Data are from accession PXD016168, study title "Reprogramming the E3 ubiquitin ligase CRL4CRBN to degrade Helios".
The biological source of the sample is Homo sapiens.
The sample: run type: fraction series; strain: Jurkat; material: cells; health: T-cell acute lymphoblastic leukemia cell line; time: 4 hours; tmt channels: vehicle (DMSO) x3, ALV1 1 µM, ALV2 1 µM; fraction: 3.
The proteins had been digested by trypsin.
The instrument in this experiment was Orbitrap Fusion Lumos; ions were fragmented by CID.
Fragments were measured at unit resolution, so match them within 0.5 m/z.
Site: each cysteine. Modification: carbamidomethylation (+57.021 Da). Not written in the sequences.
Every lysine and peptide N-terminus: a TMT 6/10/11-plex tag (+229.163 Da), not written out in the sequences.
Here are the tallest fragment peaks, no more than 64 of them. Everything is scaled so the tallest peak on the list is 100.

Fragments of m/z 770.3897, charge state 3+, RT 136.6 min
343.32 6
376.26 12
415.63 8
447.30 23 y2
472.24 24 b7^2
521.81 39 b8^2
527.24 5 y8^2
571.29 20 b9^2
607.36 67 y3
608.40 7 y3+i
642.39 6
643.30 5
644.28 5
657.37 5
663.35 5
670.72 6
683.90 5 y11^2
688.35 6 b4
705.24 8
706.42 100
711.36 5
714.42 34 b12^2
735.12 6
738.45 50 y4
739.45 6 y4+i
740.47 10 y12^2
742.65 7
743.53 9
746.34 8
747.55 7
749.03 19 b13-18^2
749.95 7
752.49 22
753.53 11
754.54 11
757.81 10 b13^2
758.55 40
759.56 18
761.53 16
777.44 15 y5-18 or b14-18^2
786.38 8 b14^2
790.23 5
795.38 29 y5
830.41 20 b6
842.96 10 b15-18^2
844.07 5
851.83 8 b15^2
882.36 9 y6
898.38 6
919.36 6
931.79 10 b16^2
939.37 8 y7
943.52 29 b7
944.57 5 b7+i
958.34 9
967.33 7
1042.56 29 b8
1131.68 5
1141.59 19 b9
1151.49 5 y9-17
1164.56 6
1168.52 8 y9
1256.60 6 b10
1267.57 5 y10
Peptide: DDDIAALVVDNGSGMCKA (99%)
PTMs: only the fixed ones
Calculated monoisotopic mass: 2308.1445 Da
Error: +1.2 ppm
Bond coverage: 12 of 17
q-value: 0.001
From protein: Actin, cytoplasmic 1 (ACTB, P60709)
Protein positions: 2-19
Species: Homo sapiens
Precursor neutral mass: 2308.147 Da
Stretches of unproven order: D1-I4, K17-A18